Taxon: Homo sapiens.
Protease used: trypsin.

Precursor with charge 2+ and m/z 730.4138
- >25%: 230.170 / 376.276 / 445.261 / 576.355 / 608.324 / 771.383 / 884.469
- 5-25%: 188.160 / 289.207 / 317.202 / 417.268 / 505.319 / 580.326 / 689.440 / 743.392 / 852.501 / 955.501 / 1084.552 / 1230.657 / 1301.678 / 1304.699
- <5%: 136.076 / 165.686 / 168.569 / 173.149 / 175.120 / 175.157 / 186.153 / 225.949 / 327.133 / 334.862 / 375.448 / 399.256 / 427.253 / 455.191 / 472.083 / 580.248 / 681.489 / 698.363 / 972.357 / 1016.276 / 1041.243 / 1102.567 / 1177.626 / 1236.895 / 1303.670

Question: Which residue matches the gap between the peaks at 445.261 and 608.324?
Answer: The distance between the peaks is 163.063, which fits the residue mass of tyrosine (Y), 163.063.

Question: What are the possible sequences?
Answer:
1. (tmt)-SQYYLAEK(tmt) [99%]

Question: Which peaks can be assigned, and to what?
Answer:
- y1, 376.276
- y2, 505.319
- y3, 576.355
- y4, 689.440
- y5, 852.501
- b1, 317.202
- b2, 445.261
- b3, 608.324
- b4, 771.383
- b5, 884.469
- b6, 955.501
- b7, 1084.552
- b2-18, 427.253
- a1, 289.207
- a2, 417.268
- a3, 580.326
- a4, 743.392
- internal-YY, 327.133
- internal-QYY, 455.191
- imm Y, 136.076
- intact tag, 230.170

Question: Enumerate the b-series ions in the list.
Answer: b1, b2, b3, b4, b5, b6 and b7.

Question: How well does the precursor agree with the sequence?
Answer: Theoretical m/z = 730.4135, thus error = +0.4 ppm.